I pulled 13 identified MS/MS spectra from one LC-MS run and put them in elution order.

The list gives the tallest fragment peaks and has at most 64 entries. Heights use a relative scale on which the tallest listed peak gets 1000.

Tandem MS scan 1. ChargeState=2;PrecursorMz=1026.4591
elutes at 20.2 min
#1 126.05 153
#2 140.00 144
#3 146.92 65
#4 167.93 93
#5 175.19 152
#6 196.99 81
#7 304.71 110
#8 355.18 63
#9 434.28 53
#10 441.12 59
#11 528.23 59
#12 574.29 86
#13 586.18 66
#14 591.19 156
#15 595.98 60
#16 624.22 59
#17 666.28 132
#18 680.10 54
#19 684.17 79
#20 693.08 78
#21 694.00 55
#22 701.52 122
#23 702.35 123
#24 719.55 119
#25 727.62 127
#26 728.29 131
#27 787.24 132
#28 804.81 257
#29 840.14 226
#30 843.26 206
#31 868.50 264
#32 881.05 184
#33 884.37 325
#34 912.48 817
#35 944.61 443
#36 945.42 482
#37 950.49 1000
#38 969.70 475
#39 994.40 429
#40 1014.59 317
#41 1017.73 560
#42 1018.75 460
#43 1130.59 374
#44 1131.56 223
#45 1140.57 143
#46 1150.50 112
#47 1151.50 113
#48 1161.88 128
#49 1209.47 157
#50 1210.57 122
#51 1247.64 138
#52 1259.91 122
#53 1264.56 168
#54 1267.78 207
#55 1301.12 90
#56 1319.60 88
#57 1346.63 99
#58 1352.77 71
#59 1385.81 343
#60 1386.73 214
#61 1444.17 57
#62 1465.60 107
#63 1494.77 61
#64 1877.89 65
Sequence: GGGSGGAGGGSSLGHLHDSAEER (prob. 99%)
Monoisotopic mass: 2050.9053 Da
Share of listed intensity explained: 26%
Protein match: Potassium/sodium hyperpolarization-activated cyclic nucleotide-gated channel 4 (Hcn4, O70507)
Species: Mus musculus
Peak labels: 175.19 is y1 | 355.18 is b6-H2O | 574.29 is y5-NH3 | 591.19 is y5 | 684.17 is b11-H2O | 702.35 is b11 | 719.55 is y13++ | 804.81 is y16++ | 843.26 is y7 | 884.37 is b13-H2O | 969.70 is y21++ | 1017.73 is precursor-H2O++ | 1150.50 is y10 | 1209.47 is b16 | 1210.57 is b16 M+1 | 1346.63 is b17 | 1494.77 is y14 | 1877.89 is b22

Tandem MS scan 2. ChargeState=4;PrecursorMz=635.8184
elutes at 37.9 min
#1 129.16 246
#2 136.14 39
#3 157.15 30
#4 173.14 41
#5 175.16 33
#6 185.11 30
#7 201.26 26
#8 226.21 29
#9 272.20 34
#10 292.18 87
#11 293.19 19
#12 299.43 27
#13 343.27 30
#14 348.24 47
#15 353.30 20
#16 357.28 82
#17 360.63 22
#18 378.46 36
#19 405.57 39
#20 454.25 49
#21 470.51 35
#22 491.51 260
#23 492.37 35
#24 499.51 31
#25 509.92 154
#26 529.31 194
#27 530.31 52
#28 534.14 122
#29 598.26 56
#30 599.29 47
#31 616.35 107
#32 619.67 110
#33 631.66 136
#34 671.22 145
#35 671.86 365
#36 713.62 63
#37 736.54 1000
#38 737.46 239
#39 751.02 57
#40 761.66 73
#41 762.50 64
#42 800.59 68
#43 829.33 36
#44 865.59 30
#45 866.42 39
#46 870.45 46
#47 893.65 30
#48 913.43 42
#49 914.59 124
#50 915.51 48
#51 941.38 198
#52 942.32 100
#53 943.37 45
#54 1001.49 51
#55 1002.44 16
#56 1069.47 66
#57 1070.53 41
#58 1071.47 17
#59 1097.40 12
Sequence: REQDSPPMKPGALDAIREETGSR (prob. 90%)
Monoisotopic mass: 2539.2449 Da
Share of listed intensity explained: 58%
Protein match: Reticulon-1 (Rtn1, Q8K0T0)
Species: Mus musculus
Peak labels: 129.16 is a1 | 157.15 is y1-H2O | 175.16 is y1 | 357.28 is b6++ | 491.51 is y14+++ | 509.92 is y9++ | 529.31 is b4 | 530.31 is b4 M+1 | 534.14 is y15+++ | 598.26 is b5-H2O | 616.35 is b5 | 631.66 is precursor-H2O++++ | 736.54 is y14++ | 800.59 is y15++ | 914.59 is y17++ | 941.38 is b8 | 942.32 is b8 M+1 | 1069.47 is b9 | 1070.53 is b9 M+1

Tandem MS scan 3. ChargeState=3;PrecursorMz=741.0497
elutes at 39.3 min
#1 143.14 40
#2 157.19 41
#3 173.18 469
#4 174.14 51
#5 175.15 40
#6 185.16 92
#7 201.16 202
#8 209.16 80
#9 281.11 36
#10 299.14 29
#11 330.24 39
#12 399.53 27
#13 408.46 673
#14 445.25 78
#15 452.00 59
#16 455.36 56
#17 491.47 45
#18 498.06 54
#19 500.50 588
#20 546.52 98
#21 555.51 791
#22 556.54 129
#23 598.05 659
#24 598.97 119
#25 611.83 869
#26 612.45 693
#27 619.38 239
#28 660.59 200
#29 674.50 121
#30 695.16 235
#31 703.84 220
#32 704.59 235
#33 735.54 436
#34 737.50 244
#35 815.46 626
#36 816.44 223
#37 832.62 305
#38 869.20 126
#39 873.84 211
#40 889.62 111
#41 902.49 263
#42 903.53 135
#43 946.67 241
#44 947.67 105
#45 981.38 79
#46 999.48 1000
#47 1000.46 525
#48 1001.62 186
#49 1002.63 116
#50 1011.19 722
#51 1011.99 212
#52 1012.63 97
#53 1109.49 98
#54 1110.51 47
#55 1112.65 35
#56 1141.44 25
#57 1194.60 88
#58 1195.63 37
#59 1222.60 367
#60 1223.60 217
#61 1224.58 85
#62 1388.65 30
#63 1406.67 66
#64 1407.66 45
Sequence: SIEDLHRGSNLPSPVGNSVSR (prob. 99%)
Monoisotopic mass: 2220.1247 Da
Share of listed intensity explained: 67%
Protein match: Formin-like protein 2 (Fmnl2, A2APV2)
Species: Mus musculus
Peak labels: 157.19 is y1-H2O | 173.18 is a2 | 201.16 is b2 | 330.24 is b3 | 408.46 is b11+++ or y8++ | 445.25 is b4 | 452.00 is y9++ | 491.47 is y10-H2O++ | 500.50 is y10++ | 546.52 is b10-H2O++ | 555.51 is b10++ or y16+++ | 611.83 is b11++ | 619.38 is y6 | 660.59 is b12++ | 674.50 is y19+++ | 703.84 is b13++ | 815.46 is y8 | 816.44 is y8 M+1 | 832.62 is y16++ | 902.49 is y9 | 903.53 is y9 M+1 | 946.67 is y18++ | 999.48 is y10 | 1000.46 is y10 M+1 | 1011.19 is y19++ | 1109.49 is b10 | 1110.51 is b10 M+1 | 1112.65 is y11 | 1222.60 is b11 | 1223.60 is b11 M+1 | 1388.65 is b13-H2O | 1406.67 is b13 | 1407.66 is b13 M+1

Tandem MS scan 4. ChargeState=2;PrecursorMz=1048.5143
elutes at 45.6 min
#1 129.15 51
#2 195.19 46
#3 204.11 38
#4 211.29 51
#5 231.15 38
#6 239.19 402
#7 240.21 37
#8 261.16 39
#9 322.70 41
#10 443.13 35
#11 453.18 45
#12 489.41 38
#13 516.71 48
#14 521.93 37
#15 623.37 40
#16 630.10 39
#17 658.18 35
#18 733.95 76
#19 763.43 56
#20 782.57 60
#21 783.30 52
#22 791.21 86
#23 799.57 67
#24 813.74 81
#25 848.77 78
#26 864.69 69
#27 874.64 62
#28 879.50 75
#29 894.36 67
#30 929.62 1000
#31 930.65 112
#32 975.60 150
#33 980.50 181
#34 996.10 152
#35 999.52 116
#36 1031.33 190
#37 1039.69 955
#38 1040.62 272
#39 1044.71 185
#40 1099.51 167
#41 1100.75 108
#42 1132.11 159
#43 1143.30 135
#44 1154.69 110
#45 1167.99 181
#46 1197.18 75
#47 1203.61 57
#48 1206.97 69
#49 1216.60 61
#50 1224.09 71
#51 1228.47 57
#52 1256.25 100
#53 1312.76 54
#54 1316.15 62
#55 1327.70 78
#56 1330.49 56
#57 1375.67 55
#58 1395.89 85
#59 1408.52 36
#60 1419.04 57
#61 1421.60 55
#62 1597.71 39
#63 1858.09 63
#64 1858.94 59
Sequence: HTPYGNQTDYRIFELNK (prob. 90%)
Monoisotopic mass: 2095.0123 Da
Share of listed intensity explained: 40%
Protein match: LIM domain-binding protein 1 (Ldb1, P70662)
Species: Mus musculus
Peak labels: 129.15 is y1-H2O | 211.29 is a2 | 239.19 is b2 | 261.16 is y2 | 763.43 is y6 | 799.57 is y13++ | 929.62 is y15++ | 975.60 is b16++ | 1039.69 is precursor-H2O++ | 1597.71 is y13 | 1858.09 is y15 | 1858.94 is y15 M+1

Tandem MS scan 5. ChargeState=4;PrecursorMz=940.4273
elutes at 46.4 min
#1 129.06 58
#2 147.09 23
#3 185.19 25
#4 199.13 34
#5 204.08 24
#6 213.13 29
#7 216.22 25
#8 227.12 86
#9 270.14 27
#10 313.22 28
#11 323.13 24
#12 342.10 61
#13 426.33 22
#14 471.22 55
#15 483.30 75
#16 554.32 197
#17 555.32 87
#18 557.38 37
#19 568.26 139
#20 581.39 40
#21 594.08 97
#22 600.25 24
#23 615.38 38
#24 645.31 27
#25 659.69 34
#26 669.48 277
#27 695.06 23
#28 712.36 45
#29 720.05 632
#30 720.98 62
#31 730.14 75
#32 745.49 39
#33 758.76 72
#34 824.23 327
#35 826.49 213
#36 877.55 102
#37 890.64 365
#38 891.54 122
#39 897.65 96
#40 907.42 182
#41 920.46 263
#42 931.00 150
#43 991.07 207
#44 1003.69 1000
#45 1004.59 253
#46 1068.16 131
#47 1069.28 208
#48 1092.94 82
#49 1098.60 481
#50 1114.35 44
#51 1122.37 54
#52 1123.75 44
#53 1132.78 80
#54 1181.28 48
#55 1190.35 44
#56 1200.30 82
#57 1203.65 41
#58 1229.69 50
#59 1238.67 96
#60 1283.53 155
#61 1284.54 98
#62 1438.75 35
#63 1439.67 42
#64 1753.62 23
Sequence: KLAGLAPGDDDDDPDEEPEPEDPRAPSSQSAPSPEK (prob. 90%)
Monoisotopic mass: 3757.6715 Da
Share of listed intensity explained: 57%
Protein match: Dehydrogenase/reductase SDR family member 13 (Dhrs13, Q5SS80)
Species: Mus musculus
Peak labels: 129.06 is y1-H2O | 147.09 is y1 | 313.22 is b3 | 483.30 is b5 | 554.32 is b6 | 555.32 is b6 M+1 | 557.38 is y5 | 669.48 is y19+++ | 720.05 is y14++ | 826.49 is y8-NH3 or y23+++ | 877.55 is b17++ | 890.64 is y17++ | 920.46 is b10-H2O | 1003.69 is y19++ | 1068.16 is y20++ | 1069.28 is y30+++ | 1092.94 is y31+++ | 1114.35 is y11 | 1132.78 is y21++ | 1190.35 is y22++ | 1229.69 is y23-H2O++ | 1238.67 is y23++ | 1283.53 is b13 | 1284.54 is b13 M+1 | 1438.75 is y14 | 1753.62 is b17

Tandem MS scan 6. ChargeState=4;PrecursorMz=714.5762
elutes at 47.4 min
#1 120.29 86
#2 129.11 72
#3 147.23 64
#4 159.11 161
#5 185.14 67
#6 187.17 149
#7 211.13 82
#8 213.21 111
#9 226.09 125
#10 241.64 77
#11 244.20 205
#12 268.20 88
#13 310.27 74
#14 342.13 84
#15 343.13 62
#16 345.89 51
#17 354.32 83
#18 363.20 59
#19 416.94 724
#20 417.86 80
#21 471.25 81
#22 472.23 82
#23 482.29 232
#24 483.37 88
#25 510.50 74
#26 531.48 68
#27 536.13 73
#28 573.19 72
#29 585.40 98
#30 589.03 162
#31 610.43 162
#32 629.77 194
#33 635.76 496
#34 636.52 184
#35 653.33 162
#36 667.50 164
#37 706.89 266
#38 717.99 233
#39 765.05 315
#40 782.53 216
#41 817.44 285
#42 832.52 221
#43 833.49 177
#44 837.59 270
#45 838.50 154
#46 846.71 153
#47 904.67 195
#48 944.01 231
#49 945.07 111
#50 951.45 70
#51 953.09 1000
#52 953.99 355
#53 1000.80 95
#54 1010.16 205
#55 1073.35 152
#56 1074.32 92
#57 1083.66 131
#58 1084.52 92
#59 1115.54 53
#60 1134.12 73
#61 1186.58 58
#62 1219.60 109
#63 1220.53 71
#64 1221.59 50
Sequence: VSVCAETFNPDEEEEDNDPRVVHPK (prob. 99%)
Monoisotopic mass: 2854.2716 Da
Share of listed intensity explained: 56%
Protein match: cAMP-dependent protein kinase type II-alpha regulatory subunit (Prkar2a, P12367)
Species: Mus musculus
Peak labels: 120.29 is immonium F | 129.11 is y1-H2O | 147.23 is y1 | 159.11 is a2 | 187.17 is b2 | 226.09 is y2-H2O | 244.20 is y2 | 268.20 is b3-H2O | 363.20 is y3-H2O | 416.94 is y7++ | 531.48 is y9++ | 589.03 is y10++ or b6 | 635.76 is y16+++ | 653.33 is y11++ | 717.99 is y12++ | 782.53 is y13++ | 832.52 is y7 | 837.59 is b8 | 838.50 is b8 M+1 | 846.71 is y14++ | 904.67 is y15++ | 944.01 is y16-H2O++ | 951.45 is b9 | 953.09 is y16++ | 1010.16 is y17++ | 1083.66 is y18++ | 1134.12 is y19++

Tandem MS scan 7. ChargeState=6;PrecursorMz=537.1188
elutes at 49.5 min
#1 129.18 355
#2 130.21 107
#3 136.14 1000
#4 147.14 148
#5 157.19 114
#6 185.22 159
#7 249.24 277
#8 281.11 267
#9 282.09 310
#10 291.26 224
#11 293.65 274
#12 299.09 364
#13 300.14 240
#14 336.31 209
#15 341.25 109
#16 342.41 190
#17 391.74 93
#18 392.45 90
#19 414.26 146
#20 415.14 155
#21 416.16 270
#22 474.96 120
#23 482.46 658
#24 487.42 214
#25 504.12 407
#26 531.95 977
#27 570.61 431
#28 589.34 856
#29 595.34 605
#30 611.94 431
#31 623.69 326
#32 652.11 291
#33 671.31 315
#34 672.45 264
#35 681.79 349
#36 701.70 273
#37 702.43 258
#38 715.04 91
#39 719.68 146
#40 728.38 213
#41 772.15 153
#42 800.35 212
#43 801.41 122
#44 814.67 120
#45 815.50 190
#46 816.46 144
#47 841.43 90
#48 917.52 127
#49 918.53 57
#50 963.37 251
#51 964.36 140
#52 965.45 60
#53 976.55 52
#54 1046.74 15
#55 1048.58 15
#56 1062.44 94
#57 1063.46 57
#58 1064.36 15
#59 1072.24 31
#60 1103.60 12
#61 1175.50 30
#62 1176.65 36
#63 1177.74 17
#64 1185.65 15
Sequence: YLHSLNIVHRDIKPENLLVYEHQDGSK (prob. 99%)
Monoisotopic mass: 3216.6680 Da
Share of listed intensity explained: 42%
Protein match: Serine/threonine-protein kinase DCLK1 (Dclk1, Q9JLM8)
Species: Mus musculus
Peak labels: 129.18 is y1-H2O | 136.14 is immonium Y | 147.14 is y1 | 249.24 is a2 | 291.26 is y3 | 336.31 is y6++ | 414.26 is b3 | 482.46 is y8++ | 531.95 is y9++ | 671.31 is y6 | 681.79 is b17+++ | 719.68 is b18+++ | 728.38 is b6 | 800.35 is y7 | 801.41 is y7 M+1 | 841.43 is b7 | 963.37 is y8 | 964.36 is y8 M+1 | 976.55 is b24+++ | 1062.44 is y9 | 1063.46 is y9 M+1 | 1175.50 is y10

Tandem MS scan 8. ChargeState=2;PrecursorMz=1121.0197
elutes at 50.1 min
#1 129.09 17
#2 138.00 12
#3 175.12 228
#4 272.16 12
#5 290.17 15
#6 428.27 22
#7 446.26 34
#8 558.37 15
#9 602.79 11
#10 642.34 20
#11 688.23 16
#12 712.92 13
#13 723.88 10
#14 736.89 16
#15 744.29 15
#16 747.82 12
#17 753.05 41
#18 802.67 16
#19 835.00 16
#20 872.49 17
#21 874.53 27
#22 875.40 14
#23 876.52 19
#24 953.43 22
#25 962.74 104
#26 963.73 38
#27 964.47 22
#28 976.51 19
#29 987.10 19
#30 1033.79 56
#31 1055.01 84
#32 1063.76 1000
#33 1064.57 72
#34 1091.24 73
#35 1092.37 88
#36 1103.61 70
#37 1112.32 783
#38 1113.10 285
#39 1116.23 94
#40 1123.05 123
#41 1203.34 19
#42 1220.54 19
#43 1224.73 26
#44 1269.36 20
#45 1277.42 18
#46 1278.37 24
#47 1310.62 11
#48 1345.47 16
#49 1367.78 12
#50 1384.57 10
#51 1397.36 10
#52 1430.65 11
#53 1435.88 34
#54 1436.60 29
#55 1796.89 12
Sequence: DGWSQYHFVASSSTIERDR (prob. 99%)
Monoisotopic mass: 2240.0247 Da
Share of listed intensity explained: 59%
Protein match: Catenin delta-2 (Ctnnd2, O35927)
Species: Mus musculus
Peak labels: 175.12 is y1 | 290.17 is y2 | 753.05 is y13++ | 874.53 is b7 | 875.40 is b7 M+1 | 876.52 is y7 | 1063.76 is y18++ | 1092.37 is a9 | 1112.32 is precursor-H2O++ | 1278.37 is b11 | 1435.88 is b13-NH3

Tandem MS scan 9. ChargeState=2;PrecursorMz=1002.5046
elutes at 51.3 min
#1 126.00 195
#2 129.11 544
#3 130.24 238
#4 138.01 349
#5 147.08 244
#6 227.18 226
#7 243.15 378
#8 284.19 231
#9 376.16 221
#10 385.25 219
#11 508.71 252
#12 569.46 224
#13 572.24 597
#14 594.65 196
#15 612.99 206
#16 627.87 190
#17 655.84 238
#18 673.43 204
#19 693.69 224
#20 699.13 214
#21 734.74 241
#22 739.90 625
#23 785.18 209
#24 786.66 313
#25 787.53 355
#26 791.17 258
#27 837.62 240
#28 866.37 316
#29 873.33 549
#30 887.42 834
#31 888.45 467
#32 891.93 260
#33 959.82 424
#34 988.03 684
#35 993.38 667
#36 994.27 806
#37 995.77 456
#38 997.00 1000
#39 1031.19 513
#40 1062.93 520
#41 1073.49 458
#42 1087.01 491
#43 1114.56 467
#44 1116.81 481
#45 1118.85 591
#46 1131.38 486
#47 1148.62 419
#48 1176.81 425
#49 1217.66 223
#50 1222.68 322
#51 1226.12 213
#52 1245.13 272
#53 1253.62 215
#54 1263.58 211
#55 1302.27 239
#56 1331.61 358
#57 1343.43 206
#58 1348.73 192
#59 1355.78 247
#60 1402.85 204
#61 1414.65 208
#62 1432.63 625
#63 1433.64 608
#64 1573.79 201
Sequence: SREGPEAEFQSLTPSQIK (prob. 90%)
Monoisotopic mass: 2002.9960 Da
Share of listed intensity explained: 25%
Protein match: Uncharacterized protein C1orf198 homolog (Q8C3W1)
Species: Mus musculus
Peak labels: 129.11 is y1-H2O | 147.08 is y1 | 227.18 is b2-NH3 | 572.24 is y5 | 673.43 is y6 | 873.33 is y8 | 993.38 is precursor-H2O++ | 1131.38 is b10 | 1148.62 is y10 | 1331.61 is b12 | 1348.73 is y12 | 1414.65 is b13-H2O | 1432.63 is b13 | 1433.64 is b13 M+1

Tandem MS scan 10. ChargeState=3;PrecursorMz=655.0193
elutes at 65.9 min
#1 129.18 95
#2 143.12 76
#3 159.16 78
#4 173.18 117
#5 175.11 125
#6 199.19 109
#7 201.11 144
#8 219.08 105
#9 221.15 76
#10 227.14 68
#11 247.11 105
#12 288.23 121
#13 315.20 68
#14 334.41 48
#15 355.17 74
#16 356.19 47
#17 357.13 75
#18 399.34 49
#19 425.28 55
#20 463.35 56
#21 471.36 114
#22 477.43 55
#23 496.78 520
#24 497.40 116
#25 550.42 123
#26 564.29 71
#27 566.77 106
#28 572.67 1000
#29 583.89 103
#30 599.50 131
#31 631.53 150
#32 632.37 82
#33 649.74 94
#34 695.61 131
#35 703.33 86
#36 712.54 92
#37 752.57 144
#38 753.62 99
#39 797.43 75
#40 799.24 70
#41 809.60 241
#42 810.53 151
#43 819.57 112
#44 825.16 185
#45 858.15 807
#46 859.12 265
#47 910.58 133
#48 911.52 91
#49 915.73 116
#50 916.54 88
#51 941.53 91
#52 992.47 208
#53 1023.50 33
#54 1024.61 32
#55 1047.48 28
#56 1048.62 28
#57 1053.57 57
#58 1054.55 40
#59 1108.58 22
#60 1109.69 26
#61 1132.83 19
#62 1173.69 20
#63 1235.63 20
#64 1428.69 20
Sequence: AAGDPKWLDVIEKDLHR (prob. 99%)
Monoisotopic mass: 1962.0323 Da
Share of listed intensity explained: 29%
Protein match: TBC1 domain family member 10B (Tbc1d10b, Q8BHL3)
Species: Mus musculus
Peak labels: 143.12 is b2 | 159.16 is immonium W | 175.11 is y1 | 315.20 is b4 | 399.34 is y6++ | 425.28 is y3 | 496.78 is y8-NH3++ or y8-H2O++ | 550.42 is y13+++ | 583.89 is b11++ | 631.53 is y16+++ | 703.33 is b13-H2O++ or y11-H2O++ | 712.54 is y11++ or b13++ | 797.43 is y6 | 825.16 is y13++ | 910.58 is y7 | 911.52 is y7 M+1 | 992.47 is y8-NH3 | 1053.57 is b10 | 1054.55 is b10 M+1

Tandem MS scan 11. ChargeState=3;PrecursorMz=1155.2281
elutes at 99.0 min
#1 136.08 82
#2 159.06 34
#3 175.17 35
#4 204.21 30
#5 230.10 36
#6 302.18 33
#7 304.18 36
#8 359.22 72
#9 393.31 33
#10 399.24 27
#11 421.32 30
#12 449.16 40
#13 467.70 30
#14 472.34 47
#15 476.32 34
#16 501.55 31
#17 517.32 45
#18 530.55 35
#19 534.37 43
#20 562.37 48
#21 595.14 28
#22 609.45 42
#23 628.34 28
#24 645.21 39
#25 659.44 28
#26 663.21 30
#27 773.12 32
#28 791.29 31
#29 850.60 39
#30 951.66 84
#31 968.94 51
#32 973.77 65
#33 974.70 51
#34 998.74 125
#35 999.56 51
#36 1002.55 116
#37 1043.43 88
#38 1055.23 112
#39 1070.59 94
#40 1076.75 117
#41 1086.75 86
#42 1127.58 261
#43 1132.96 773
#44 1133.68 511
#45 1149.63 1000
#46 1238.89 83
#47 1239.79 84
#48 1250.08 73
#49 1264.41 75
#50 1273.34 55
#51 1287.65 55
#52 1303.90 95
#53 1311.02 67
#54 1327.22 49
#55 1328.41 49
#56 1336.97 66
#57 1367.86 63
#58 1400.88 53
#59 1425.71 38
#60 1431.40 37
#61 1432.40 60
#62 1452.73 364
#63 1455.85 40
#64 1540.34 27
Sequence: TSMGGTQQQFVEGVRM[Oxidation]EEIVEGCTGALHILAR (prob. 90%)
Monoisotopic mass: 3462.6694 Da
Share of listed intensity explained: 20%
Protein match: Catenin beta-1 (Ctnnb1, Q02248)
Species: Mus musculus
Peak labels: 175.17 is y1 | 302.18 is b3-H2O | 472.34 is y4 | 476.32 is y9++ | 517.32 is b6-H2O | 609.45 is y5 | 645.21 is b7-H2O | 663.21 is b7 | 791.29 is b8 | 850.60 is y8 | 951.66 is y9 | 998.74 is y18-H2O++ | 1076.75 is y20-H2O++ | 1086.75 is y30-H2O+++ | 1273.34 is y23++ | 1452.73 is y14

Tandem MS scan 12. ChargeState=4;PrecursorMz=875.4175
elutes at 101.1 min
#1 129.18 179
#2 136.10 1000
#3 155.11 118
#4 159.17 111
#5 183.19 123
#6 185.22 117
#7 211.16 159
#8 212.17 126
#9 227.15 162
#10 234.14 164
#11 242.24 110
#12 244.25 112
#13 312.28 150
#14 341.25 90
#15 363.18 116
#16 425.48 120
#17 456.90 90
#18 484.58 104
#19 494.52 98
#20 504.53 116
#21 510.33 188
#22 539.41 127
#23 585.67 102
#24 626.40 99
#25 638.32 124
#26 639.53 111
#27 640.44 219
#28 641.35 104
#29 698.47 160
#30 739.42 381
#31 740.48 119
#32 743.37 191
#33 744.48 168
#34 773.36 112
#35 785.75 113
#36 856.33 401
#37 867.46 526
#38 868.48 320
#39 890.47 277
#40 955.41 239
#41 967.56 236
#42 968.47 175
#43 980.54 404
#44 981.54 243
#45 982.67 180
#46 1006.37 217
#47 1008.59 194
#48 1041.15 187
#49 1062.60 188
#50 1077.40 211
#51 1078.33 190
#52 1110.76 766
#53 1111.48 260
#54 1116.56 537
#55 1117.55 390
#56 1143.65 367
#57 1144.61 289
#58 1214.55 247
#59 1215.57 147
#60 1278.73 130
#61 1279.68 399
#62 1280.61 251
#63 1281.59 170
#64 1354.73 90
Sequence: KSPLTICFPEYPGSNTYEDAAAYIQTQFESK (prob. 99%)
Monoisotopic mass: 3497.6337 Da
Share of listed intensity explained: 56%
Protein match: Guanine nucleotide-binding protein G(o) subunit alpha (Gnao1, P18872)
Species: Mus musculus
Peak labels: 129.18 is y1-H2O | 136.10 is immonium Y | 234.14 is y2 | 363.18 is y3 | 494.52 is b9++ | 510.33 is y4 | 638.32 is y5 | 640.44 is b6 | 641.35 is b6 M+1 | 739.42 is y6 | 740.48 is y6 M+1 | 743.37 is b7 | 867.46 is y7 | 890.47 is b8 | 980.54 is y8 | 981.54 is y8 M+1 | 1110.76 is y20++ | 1116.56 is b10 | 1117.55 is b10 M+1 | 1143.65 is y9 | 1144.61 is y9 M+1 | 1214.55 is y10 | 1215.57 is y10 M+1 | 1279.68 is b11 | 1280.61 is b11 M+1

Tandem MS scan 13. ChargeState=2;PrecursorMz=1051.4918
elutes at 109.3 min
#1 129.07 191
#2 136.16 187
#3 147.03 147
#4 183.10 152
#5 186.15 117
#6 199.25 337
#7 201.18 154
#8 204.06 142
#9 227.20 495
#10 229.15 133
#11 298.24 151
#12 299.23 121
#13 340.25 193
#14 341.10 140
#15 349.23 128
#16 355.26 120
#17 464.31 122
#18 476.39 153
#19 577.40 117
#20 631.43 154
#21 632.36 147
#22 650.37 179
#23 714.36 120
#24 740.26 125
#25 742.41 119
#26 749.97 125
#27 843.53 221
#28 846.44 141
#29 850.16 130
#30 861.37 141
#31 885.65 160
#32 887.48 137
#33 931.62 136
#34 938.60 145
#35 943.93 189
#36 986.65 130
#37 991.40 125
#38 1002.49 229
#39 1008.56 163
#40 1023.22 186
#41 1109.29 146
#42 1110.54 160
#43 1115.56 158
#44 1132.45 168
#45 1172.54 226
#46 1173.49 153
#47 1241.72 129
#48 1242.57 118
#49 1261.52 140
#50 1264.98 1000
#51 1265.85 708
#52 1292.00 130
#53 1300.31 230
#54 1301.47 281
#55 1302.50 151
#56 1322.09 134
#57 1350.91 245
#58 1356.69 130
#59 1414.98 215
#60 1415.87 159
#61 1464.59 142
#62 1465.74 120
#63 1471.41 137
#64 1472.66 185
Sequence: LLLAGYDDFNCNIWDAMK (prob. 99%)
Monoisotopic mass: 2100.9649 Da
Share of listed intensity explained: 28%
Protein match: Guanine nucleotide-binding protein G(I)/G(S)/G(T) subunit beta-2 (Gnb2, P62880)
Species: Mus musculus
Peak labels: 129.07 is y1-H2O | 136.16 is immonium Y | 147.03 is y1 | 199.25 is a2 | 227.20 is b2 | 340.25 is b3 | 349.23 is y3 | 464.31 is y4 | 631.43 is b6 | 650.37 is y5 | 843.53 is b8-H2O | 846.44 is y14++ | 861.37 is b8 | 938.60 is y16++ | 1008.56 is b9 | 1241.72 is y10 | 1242.57 is y10 M+1 | 1356.69 is y11

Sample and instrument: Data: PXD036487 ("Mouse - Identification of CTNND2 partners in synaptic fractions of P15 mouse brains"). Derived from Mus musculus. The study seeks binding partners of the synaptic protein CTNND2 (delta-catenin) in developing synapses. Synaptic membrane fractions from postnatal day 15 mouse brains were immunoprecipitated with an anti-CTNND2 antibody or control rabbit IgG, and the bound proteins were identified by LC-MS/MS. The sample: strain: Swiss; material: brain synaptic membrane fraction; time: postnatal day 15. The sample was digested using trypsin. Instrument = Orbitrap Fusion; fragmentation = HCD. Fragments were measured at unit resolution, so match them within 0.5 m/z.